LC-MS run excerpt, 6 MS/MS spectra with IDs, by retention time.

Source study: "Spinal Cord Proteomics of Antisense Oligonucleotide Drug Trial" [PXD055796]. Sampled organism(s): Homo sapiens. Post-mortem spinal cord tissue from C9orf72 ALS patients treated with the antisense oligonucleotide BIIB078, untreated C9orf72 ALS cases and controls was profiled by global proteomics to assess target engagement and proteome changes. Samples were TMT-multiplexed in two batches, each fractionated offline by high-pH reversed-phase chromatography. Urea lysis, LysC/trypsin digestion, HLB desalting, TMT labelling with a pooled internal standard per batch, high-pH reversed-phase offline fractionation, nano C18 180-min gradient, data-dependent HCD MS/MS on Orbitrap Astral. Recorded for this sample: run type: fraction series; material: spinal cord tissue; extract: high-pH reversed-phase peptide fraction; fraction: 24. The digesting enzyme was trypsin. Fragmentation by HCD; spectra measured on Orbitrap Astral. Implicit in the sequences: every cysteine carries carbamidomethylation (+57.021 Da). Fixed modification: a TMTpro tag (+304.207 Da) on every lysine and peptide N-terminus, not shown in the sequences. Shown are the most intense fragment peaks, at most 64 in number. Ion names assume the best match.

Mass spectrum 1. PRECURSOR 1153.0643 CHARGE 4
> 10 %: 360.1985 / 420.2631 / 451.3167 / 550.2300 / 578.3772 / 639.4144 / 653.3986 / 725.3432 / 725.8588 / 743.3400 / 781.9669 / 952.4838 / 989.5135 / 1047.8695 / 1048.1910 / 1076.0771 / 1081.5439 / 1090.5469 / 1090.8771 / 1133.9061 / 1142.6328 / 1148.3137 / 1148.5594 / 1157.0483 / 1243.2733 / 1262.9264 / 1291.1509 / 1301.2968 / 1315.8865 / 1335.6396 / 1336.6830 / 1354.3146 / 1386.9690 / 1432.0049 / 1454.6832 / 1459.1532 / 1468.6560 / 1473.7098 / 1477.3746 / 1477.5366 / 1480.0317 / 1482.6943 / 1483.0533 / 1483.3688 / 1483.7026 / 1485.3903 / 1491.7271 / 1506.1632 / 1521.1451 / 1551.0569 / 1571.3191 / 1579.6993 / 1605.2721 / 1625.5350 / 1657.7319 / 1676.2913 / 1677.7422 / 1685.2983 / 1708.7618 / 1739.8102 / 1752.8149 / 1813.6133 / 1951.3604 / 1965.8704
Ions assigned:
| m/z | ion |
|---|---|
| 451.3167 | y_1 |
| 952.4838 | y_6 |
| 1081.5439 | y_7 |
| 1468.6560 | y_10 |
| 1459.1532 | y_20(2+) |
| 653.3986 | b_7(2+) |
| 1571.3191 | b_20(2+) |
| 1047.8695 | b_20(3+) |
| 1090.8771 | b_21(3+) |
| 1133.9061 | b_22(3+) |
| 1262.9264 | b_25(3+) |
| 1301.2968 | b_26(3+) |
| 1386.9690 | b_29(3+) |
| 1579.6993 | y_11-H2O |
| 1708.7618 | y_12-NH3 |
| 1148.5594 | parent-H2O(4+) |
First choice: ATAPEVKEEEGEKEEEEGQEEEEEEDEGAK
P(correct): 0.90
Precursor error: -1.6 ppm; Explained intensity: 30%; Order not fixed by the main ion series: A1-K7, G11-E20, E27-A29

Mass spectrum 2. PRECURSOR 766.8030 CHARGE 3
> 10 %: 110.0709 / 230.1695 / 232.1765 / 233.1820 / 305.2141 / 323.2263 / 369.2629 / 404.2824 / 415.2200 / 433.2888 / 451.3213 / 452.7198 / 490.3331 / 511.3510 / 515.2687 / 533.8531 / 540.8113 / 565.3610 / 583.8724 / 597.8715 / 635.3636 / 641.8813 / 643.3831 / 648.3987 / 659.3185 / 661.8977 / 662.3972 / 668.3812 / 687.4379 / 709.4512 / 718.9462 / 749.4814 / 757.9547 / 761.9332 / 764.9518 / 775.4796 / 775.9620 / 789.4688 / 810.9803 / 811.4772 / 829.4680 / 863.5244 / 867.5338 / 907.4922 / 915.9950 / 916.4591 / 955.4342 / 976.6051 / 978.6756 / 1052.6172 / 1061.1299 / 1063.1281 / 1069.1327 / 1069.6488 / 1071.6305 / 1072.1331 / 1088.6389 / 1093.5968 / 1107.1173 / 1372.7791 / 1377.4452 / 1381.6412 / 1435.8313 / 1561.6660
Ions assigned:
| m/z | ion |
|---|---|
| 451.3213 | y_1 |
| 565.3610 | y_2 |
| 749.4814 | y_4 |
| 863.5244 | y_5 |
| 976.6051 | y_6 |
| 369.2629 | b_1(2+) |
| 433.2888 | b_2(2+) |
| 978.6756 | b_3 |
| 597.8715 | b_5(2+) |
| 661.8977 | b_6(2+) |
| 810.9803 | b_9(2+) |
| 867.5338 | b_10(2+) |
| 305.2141 | cleaved tag |
| 662.3972 | b_6(2+)+i |
| 811.4772 | b_9(2+)+i |
First choice: KQISEQLNALNK
P(correct): 0.99
Precursor error: -0.7 ppm; Explained intensity: 35%; Order not fixed by the main ion series: S4-E5

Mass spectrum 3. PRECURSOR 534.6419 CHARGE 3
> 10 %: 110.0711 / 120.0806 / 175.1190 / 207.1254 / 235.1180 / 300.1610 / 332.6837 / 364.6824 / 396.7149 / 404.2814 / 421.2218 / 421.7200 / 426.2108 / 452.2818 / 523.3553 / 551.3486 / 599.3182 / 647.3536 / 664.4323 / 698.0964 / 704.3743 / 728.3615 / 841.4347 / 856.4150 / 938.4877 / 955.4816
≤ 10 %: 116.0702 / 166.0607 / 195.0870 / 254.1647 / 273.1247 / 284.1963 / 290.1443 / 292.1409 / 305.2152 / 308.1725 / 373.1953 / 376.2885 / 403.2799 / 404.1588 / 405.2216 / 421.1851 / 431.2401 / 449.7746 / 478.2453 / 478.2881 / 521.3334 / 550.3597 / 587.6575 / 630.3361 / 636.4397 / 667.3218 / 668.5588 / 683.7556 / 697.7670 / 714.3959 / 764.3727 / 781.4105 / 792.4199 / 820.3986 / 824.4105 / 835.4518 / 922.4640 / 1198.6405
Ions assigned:
| m/z | ion |
|---|---|
| 175.1190 | y_1 |
| 290.1443 | y_2 |
| 421.1851 | y_3 |
| 647.3536 | y_5 |
| 704.3743 | y_6 |
| 841.4347 | y_7 |
| 421.2218 | y_7(2+) |
| 938.4877 | y_8 |
| 1198.6405 | y_10 |
| 404.2814 | b_1 |
| 551.3486 | b_2 |
| 664.4323 | b_3 |
| 449.7746 | b_5(2+) |
| 478.2881 | b_6(2+) |
| 714.3959 | b_10(2+) |
| 404.1588 | y_3-NH3 |
| 630.3361 | y_5-NH3 |
| 824.4105 | y_7-NH3 |
| 376.2885 | a_1 |
| 523.3553 | a_2 |
| 636.4397 | a_3 |
| 195.0870 | int(HG) |
| 207.1254 | int(PH-CO) |
| 235.1180 | int(PH) |
| 284.1963 | int(GLI) |
| 292.1409 | int(PHG) |
| 308.1725 | int(HGL) |
| 405.2216 | int(IPHG) |
| 110.0711 | imm. H |
| 120.0806 | imm. F |
| 305.2152 | cleaved tag |
First choice: VFIPHGLIMDR
P(correct): 0.99
Precursor error: -2.8 ppm; Explained intensity: 65%; Order not fixed by the main ion series: none

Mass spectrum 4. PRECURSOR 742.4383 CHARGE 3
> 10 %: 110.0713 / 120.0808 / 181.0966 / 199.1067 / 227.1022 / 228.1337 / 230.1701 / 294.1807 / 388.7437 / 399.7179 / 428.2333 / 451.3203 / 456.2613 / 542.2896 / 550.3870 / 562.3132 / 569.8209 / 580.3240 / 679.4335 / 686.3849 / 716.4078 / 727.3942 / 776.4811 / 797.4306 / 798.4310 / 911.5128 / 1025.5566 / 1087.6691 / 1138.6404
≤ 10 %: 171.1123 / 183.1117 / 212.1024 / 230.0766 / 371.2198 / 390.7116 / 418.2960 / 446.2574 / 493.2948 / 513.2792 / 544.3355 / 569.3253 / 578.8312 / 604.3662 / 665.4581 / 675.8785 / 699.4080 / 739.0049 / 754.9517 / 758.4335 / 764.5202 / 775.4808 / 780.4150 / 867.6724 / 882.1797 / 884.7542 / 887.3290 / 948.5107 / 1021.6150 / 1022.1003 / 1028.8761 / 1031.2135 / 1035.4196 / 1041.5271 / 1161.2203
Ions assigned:
| m/z | ion |
|---|---|
| 451.3203 | y_1 |
| 550.3870 | y_2 |
| 679.4335 | y_3 |
| 776.4811 | y_4 |
| 388.7437 | y_4(2+) |
| 1087.6691 | y_7 |
| 544.3355 | y_7(2+) |
| 493.2948 | b_2 |
| 580.3240 | b_3 |
| 727.3942 | b_4 |
| 798.4310 | b_5 |
| 911.5128 | b_6 |
| 1025.5566 | b_7 |
| 1138.6404 | b_8 |
| 562.3132 | b_3-H2O |
| 780.4150 | b_5-H2O |
| 171.1123 | int(PT-CO) |
| 181.0966 | int(PT-H2O) |
| 199.1067 | int(PT) |
| 227.1022 | int(PE) |
| 228.1337 | int(LN) |
| 120.0808 | imm. F |
First choice: TSSFALNLPTLPEVK
P(correct): 0.99
Precursor error: -1.5 ppm; Explained intensity: 61%; Order not fixed by the main ion series: T1-S2, P9-L11

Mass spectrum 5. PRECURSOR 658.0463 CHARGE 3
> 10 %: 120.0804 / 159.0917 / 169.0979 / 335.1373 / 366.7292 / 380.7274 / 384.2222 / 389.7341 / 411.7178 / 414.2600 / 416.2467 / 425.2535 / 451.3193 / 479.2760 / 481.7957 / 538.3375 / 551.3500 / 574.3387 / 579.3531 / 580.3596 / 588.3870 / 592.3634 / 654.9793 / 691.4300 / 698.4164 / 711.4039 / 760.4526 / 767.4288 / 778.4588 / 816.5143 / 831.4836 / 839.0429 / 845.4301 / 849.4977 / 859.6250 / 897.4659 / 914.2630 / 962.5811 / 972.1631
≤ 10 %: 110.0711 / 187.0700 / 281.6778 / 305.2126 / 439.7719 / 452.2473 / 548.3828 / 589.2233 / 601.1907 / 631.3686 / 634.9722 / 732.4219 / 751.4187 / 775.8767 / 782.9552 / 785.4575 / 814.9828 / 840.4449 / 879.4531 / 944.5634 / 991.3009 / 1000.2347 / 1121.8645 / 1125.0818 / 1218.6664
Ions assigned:
| m/z | ion |
|---|---|
| 451.3193 | y_1 |
| 580.3596 | y_2 |
| 711.4039 | y_3 |
| 840.4449 | y_4 |
| 897.4659 | y_5 |
| 479.2760 | b_2 |
| 592.3634 | b_3 |
| 691.4300 | b_4 |
| 778.4588 | b_5 |
| 849.4977 | b_6 |
| 962.5811 | b_7 |
| 281.6778 | y_2-H2O(2+) |
| 411.7178 | y_4-H2O(2+) |
| 879.4531 | y_5-H2O |
| 760.4526 | b_5-H2O |
| 831.4836 | b_6-H2O |
| 944.5634 | b_7-H2O |
| 187.0700 | int(GE) |
| 305.2126 | cleaved tag |
First choice: SSLVSALLGEMEK
P(correct): 0.99
Precursor error: -1.9 ppm; Explained intensity: 52%; Order not fixed by the main ion series: S1-S2

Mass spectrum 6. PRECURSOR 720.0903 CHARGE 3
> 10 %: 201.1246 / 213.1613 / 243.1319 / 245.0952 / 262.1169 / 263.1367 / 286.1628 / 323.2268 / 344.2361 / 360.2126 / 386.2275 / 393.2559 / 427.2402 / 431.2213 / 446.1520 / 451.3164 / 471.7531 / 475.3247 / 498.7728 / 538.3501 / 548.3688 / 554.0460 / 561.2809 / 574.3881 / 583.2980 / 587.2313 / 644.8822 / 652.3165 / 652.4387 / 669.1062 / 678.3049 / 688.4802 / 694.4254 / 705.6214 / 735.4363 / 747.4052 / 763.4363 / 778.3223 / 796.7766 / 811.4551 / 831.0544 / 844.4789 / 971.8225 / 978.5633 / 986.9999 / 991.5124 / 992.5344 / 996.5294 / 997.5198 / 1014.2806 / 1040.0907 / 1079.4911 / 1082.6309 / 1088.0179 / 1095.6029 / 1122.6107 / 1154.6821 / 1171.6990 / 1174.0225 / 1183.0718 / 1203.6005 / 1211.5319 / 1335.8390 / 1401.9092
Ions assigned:
| m/z | ion |
|---|---|
| 451.3164 | y_1 |
| 538.3501 | y_2 |
| 996.5294 | b_6 |
| 1095.6029 | b_7 |
| 811.4551 | y_12-H2O(2+) |
First choice: LTTDFNVIVEALSK
P(correct): 0.90
Precursor error: -2.4 ppm; Explained intensity: 15%; Order not fixed by the main ion series: L1-N6, I8-L12